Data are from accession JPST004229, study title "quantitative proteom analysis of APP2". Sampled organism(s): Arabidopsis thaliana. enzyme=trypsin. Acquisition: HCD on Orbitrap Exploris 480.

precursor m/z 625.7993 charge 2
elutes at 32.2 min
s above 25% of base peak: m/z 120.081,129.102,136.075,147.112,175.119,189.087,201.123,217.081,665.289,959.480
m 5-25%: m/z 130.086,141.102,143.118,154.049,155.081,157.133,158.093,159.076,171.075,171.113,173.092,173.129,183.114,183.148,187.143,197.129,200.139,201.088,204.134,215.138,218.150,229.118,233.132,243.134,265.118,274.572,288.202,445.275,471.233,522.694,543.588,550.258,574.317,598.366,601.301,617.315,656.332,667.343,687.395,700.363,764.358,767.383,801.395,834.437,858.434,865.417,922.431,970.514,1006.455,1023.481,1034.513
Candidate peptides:
* SEAEM(ox)LENIAK - 99%
Molecular formula: C51H87N13O21S | Calculated monoisotopic mass: 1249.5860 Da | Precursor error: -1.6 ppm | Explained intensity: 39% | Cleavages seen: 7 of 10 | Residues whose order the peaks leave open: S1-E2, A3-E4, N8-I9
Fragment assignments:
129.102  y1-18
130.086  y1-17
147.112  y1
189.087  a2
200.139  y2-18
201.123  y2-17
217.081  b2
218.150  y2
445.275  y4
574.317  y5
687.395  y6
834.437  y7
970.514  y9-64
1034.513  y9